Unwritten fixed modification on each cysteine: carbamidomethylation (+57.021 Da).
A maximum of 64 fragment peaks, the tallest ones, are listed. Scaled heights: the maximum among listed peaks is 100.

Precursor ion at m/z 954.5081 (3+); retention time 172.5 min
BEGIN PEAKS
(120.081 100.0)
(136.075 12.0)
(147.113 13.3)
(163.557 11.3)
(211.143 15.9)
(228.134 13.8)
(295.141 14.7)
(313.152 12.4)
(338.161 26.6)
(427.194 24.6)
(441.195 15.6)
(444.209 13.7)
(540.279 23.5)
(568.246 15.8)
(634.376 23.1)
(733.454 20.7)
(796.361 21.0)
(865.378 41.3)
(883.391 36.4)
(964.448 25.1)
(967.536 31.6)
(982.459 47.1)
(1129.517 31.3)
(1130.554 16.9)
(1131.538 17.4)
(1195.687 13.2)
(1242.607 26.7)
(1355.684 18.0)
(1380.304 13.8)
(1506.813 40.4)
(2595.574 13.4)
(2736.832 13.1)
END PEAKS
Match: HFAPDLDSVFLLPSQNLSFVSSSLIK [highly likely]
Elemental formula: C133H205N31O39; Monoisotopic mass: 2860.5011 Da; Precursor error: +0.5 ppm; Backbone bonds with an ion: 11 of 25; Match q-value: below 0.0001; Order taken from the database: H1-D5, L6-D7, P13-L17, S18-F19, S21-I25
Annotated peaks: [(120.081, "imm F"), (147.113, "y1"), (211.143, "int LP"), (228.134, "int NL"), (295.141, "int PSQ-18"), (313.152, "int PSQ"), (338.161, "b3-18"), (427.194, "int PSQN"), (441.195, "int PDLD"), (540.279, "int PSQNL"), (568.246, "b5"), (634.376, "y6"), (733.454, "y7"), (796.361, "b7"), (865.378, "b8-18"), (883.391, "b8"), (964.448, "b9-18"), (967.536, "y9"), (982.459, "b9"), (1129.517, "b10"), (1242.607, "b11"), (1355.684, "b12"), (1506.813, "y14")]

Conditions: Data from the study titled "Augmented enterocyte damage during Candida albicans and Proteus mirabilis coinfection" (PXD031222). Species in the dataset: Candida albicans and Proteus mirabilis HI4320. The sample: strain: HI4320; medium: KBM cell culture medium; treatment: none (unconditioned medium); time: 5 h. Digestion was done with trypsin. The experiment used Q Exactive HF as its mass spectrometer.